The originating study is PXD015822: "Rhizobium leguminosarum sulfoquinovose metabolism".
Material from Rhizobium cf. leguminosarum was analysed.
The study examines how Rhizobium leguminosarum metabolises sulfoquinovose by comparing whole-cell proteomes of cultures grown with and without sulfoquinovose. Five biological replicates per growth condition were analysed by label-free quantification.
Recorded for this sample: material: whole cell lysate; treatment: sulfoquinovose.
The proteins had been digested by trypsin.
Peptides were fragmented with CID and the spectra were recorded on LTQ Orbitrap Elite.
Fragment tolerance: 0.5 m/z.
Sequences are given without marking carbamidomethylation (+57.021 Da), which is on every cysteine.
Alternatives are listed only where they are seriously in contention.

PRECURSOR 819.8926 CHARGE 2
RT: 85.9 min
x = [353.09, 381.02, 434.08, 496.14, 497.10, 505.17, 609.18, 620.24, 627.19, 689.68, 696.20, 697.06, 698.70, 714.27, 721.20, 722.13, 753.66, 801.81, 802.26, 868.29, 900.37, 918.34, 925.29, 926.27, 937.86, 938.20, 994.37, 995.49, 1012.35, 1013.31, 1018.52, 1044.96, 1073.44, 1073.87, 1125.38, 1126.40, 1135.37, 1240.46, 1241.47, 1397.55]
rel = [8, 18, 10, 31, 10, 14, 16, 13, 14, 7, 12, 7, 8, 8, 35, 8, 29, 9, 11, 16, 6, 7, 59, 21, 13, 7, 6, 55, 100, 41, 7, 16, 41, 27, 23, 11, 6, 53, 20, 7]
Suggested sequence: EIGVDISGFTDAMQR
Estimated confidence: 0.99
Chemical formula: C69H111N19O25S | Monoisotopic mass: 1637.7719 Da | Intensity explained: 71% | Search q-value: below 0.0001 | Residues the ladder does not order: E1-I2, G3-V4, M13-R15
Peak annotations: y9 = 1012.35, y8 = 925.29, y11 = 1240.46, y9 13C = 1013.31, y6 = 721.20, b5-H2O = 496.14, y10 = 1125.38, y8 13C = 926.27, y11 13C = 1241.47, b4-H2O = 381.02, b6-H2O = 609.18, y7 = 868.29, y4 = 505.17, b6 = 627.19, y5 = 620.24, b7-H2O = 696.20, y10 13C = 1126.40, y3 = 434.08, b5-H2O 13C = 497.10, y13^2 = 698.70, y6 13C = 722.13, b7 = 714.27, y13-H2O^2 = 689.68, b7-H2O 13C = 697.06, b9 = 918.34, b9-H2O = 900.37, y9-H2O = 994.37